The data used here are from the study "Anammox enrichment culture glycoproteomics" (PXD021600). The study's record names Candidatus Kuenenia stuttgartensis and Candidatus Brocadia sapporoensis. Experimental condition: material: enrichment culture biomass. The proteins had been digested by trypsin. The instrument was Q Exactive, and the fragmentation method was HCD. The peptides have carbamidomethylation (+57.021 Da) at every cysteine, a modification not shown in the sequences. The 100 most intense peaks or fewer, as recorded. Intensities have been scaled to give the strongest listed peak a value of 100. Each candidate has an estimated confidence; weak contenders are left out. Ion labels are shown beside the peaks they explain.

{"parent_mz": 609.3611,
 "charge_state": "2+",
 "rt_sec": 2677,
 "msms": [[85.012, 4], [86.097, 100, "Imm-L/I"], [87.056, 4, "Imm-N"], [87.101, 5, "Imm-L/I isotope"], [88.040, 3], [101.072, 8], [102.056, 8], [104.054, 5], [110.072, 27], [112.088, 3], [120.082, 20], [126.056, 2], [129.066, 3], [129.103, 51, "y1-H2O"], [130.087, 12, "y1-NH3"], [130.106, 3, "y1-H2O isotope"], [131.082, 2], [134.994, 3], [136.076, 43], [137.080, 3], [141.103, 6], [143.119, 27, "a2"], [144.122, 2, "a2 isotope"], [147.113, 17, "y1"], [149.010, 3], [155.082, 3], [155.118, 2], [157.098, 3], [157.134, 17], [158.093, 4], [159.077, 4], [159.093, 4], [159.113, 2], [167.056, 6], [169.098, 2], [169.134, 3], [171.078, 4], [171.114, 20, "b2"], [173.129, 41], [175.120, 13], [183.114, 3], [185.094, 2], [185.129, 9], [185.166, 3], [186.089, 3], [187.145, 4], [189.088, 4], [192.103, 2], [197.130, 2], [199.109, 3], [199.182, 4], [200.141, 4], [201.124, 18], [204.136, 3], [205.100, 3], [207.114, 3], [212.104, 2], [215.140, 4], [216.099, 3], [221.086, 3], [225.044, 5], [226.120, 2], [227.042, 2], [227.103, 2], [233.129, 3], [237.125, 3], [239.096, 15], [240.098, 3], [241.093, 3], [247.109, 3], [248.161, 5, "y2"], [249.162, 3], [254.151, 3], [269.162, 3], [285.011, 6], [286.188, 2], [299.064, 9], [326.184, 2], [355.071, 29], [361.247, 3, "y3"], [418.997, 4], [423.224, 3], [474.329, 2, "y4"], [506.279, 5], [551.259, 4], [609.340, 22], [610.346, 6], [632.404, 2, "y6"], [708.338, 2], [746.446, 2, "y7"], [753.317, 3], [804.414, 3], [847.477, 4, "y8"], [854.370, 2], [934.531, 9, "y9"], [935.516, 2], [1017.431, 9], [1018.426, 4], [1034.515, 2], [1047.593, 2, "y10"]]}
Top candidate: AVISTNGTLITK
Reliability: confident, 99%
Mods: none
Molecular formula: C53H96N14O18
Monoisotopic mass: 1216.7027 Da
Precursor mass error: +4.1 ppm
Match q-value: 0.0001
Protein: Pre-heme d1 synthase (moaA, Q1Q045)
Residues the ladder does not order: A1-V2, G7-T8